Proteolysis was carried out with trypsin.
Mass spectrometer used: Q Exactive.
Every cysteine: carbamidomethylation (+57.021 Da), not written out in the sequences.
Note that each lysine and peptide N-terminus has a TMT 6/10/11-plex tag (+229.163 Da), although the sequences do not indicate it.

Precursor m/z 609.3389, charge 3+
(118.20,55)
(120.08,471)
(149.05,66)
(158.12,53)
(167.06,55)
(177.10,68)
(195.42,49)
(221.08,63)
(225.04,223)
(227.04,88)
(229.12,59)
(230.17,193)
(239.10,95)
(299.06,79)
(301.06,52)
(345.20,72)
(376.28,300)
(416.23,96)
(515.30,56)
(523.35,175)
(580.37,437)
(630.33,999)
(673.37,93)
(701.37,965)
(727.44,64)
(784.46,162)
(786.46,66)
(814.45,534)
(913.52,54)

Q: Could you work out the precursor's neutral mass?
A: That works out to 1824.995 Da: (m/z − 1.00728) × 3.

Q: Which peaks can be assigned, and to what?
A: immonium F 120.08 | internal VE 229.12 | cleaved tag 230.17 | b1 345.20 | y1 376.28 | b2 416.23 | b3 515.30 | y2 523.35 | y3 580.37 | b4 630.33 | a5 673.37 | b5 701.37 | y4 727.44 | y5 784.46 | a6 786.46 | b6 814.45 | b7 913.52

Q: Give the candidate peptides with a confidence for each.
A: DAVDAIVEGFGFK
Estimated confidence: secure, 99%
Other possibilities: none in contention